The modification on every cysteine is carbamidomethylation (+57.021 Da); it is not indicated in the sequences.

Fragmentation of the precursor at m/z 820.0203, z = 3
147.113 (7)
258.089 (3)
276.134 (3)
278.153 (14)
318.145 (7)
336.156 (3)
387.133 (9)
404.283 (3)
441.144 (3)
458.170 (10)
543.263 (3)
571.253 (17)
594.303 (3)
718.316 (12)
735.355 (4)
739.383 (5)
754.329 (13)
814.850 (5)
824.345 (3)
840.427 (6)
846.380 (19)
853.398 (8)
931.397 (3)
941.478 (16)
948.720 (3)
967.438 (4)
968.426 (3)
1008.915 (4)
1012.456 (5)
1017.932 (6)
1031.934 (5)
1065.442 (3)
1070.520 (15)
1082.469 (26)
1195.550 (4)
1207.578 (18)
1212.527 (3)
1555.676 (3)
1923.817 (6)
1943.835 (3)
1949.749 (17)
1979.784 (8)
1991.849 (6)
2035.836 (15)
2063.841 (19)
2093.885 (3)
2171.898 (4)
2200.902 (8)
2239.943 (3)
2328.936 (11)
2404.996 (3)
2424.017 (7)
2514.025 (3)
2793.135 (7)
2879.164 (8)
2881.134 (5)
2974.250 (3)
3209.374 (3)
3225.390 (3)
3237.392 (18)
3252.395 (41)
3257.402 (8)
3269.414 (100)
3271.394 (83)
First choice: FSTMPFMFCNINN[+0.9840]VCNFASR 0.50 / FSTMPFMFCNIN[+0.9840]NVCNFASR 0.40
Protein match: Collagen alpha-5(IV) chain (COL4A5, P29400)
Ion assignments, assuming the first:
147.113 (7) <none>
258.089 (3) <none>
276.134 (3) <none>
278.153 (14) <none>
318.145 (7) <b3-H2O>
336.156 (3) <b3>
387.133 (9) <none>
404.283 (3) <none>
441.144 (3) <none>
458.170 (10) <none>
543.263 (3) <none>
571.253 (17) <none>
594.303 (3) <y5>
718.316 (12) <none>
735.355 (4) <none>
739.383 (5) <none>
754.329 (13) <y6>
814.850 (5) <none>
824.345 (3) <b7-H2O>
840.427 (6) <none>
846.380 (19) <none>
853.398 (8) <y7>
931.397 (3) <none>
941.478 (16) <none>
948.720 (3) <none>
967.438 (4) <none>
968.426 (3) <y8>
1008.915 (4) <none>
1012.456 (5) <none>
1017.932 (6) <none>
1031.934 (5) <none>
1065.442 (3) <y9-NH3>
1070.520 (15) <none>
1082.469 (26) <y9>
1195.550 (4) <y10>
1207.578 (18) <none>
1212.527 (3) <none>
1555.676 (3) <none>
1923.817 (6) <none>
1943.835 (3) <none>
1949.749 (17) <none>
1979.784 (8) <none>
1991.849 (6) <y16>
2035.836 (15) <none>
2063.841 (19) <none>
2093.885 (3) <none>
2171.898 (4) <none>
2200.902 (8) <none>
2239.943 (3) <none>
2328.936 (11) <none>
2404.996 (3) <none>
2424.017 (7) <none>
2514.025 (3) <none>
2793.135 (7) <none>
2879.164 (8) <none>
2881.134 (5) <none>
2974.250 (3) <none>
3209.374 (3) <none>
3225.390 (3) <none>
3237.392 (18) <none>
3252.395 (41) <none>
3257.402 (8) <none>
3269.414 (100) <none>
3271.394 (83) <none>

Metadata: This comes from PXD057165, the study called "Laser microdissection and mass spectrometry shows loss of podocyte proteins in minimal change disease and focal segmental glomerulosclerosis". Taxonomy: Homo sapiens. The sample: material: kidney glomeruli (laser-microdissected, FFPE biopsy); clinical group: membranous nephropathy. Proteolysis: trypsin. Mass spectrometer: Q Exactive.